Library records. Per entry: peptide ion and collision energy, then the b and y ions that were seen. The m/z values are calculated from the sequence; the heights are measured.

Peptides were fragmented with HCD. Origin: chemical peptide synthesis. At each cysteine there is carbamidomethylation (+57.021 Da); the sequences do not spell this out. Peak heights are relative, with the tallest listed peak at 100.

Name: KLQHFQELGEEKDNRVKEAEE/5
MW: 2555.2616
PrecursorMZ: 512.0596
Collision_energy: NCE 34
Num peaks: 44
148.060 100 y1+
242.186 3 b2+
254.156 7 b4++
277.103 3 y2+
304.496 1 b7+++
327.690 8 b5++
342.191 1 b8+++
348.140 1 y3+
361.198 2 b9+++
370.245 3 b3+
391.719 13 b6++
406.542 1 y10+++
430.727 1 y7++
449.556 6 y11+++
456.240 24 b7++
477.183 1 y4+
487.749 37 y8++
507.304 18 b4+
511.578 2 y13+++
512.782 6 b8++
528.267 9 b13+++
541.293 6 b9++
545.262 7 y9++
549.272 5 y14+++
566.281 1 b14+++
605.278 1 y5+
605.814 5 b10++
609.310 6 y10++
618.315 1 b15+++
634.973 2 y16+++
651.338 2 b16+++
654.372 3 b5+
670.336 2 b11++
673.831 4 y11++
683.996 1 y17+++
729.682 2 y18+++
766.863 8 y13++
782.431 1 b6+
791.897 2 b13++
823.405 3 y14++
887.926 2 y15++
911.473 2 b7+
951.956 2 y16++
976.503 1 b16++

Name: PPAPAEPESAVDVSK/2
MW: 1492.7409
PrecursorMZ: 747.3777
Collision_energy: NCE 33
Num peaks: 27
147.113 43 y1+
195.113 25 b2+
234.145 100 y2+
266.150 52 b3+
333.213 35 y3+
363.203 4 b4+
434.240 11 b5+
448.240 26 y4+
466.240 20 y9++
547.309 11 y5+
563.282 57 b6+
614.806 52 y12++
618.346 3 y6+
650.325 13 y13++
698.851 20 y14++
705.378 11 y7+
789.378 19 b8+
876.410 14 b9+
931.473 70 y9+
947.447 35 b10+
1046.515 18 b11+
1060.516 14 y10+
1131.553 9 y11+
1161.542 70 b12+
1228.606 79 y12+
1260.611 14 b13+
1299.643 13 y13+

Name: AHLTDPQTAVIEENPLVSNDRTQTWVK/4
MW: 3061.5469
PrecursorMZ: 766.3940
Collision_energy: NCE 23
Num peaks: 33
147.113 13 y1+
209.103 6 b2+
382.190 7 b7++
432.714 26 b8++
445.233 8 y11+++
468.233 12 b9++
517.767 28 b10++
538.262 21 b5+
574.296 11 y9++
574.309 11 b11++
617.812 10 y10++
635.315 9 b6+
667.347 9 y11++
703.352 8 b13++
760.373 62 b14++
763.373 19 b7+
772.415 30 y13++
829.436 27 y14++
864.421 69 b8+
865.441 10 b16++
893.958 37 y15++
914.463 11 y24+++
914.976 8 b17++
935.458 45 b9+
958.479 72 y16++
958.492 72 b18++
1015.021 89 y17++
1015.513 100 b19++
1033.542 15 y8+
1034.526 29 b10+
1064.555 56 y18++
1100.074 15 y19++
1151.077 9 b21++

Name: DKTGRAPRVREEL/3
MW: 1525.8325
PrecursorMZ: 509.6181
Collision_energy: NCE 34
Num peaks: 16
132.102 16 y1+
244.129 13 b2+
315.172 2 b6++
345.177 3 b3+
441.749 6 b8++
449.759 4 y7++
485.277 10 y8++
491.283 1 b9++
558.299 1 b5+
563.328 2 y9++
569.334 2 b10++
591.839 6 y10++
629.337 2 b6+
633.855 100 b11++
642.363 17 y11++
645.357 5 y5+

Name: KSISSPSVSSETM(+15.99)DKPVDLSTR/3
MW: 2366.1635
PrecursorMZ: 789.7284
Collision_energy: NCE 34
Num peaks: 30
175.119 29 y1+
216.134 9 b2+
276.167 6 y2+
329.218 5 b3+
363.199 10 y3+
394.219 2 y7++
416.250 4 b4+
458.267 7 y8++
476.283 46 y4+
503.282 10 b5+
589.298 4 y10++
591.310 11 y5+
639.822 4 y11++
687.367 3 b7+
690.378 4 y6+
786.436 5 b8+
787.431 100 y7+
791.375 9 y14++
840.909 4 y15++
884.425 3 y16++
915.526 22 y8+
932.951 21 y17++
946.451 4 b18++
976.467 5 y18++
1019.984 7 y19++
1030.553 12 y9+
1089.542 5 b11+
1120.042 6 y21++
1177.588 4 y10+
1278.636 4 y11+

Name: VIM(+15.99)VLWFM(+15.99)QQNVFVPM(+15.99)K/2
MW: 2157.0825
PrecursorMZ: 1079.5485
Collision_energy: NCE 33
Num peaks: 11
147.113 2 y1+
213.160 9 b2+
294.148 10 y2+
360.195 59 b3+
391.201 100 y3+
459.264 22 b4+
490.269 7 y4+
572.348 8 b5+
637.338 4 y5+
758.427 3 b6+
1400.670 3 y11+

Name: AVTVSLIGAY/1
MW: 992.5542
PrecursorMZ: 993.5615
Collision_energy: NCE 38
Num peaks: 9
171.113 68 b2+
182.081 27 y1+
253.118 11 y2+
272.160 100 b3+
310.140 4 y3+
371.229 30 b4+
423.224 6 y4+
458.261 18 b5+
571.345 6 b6+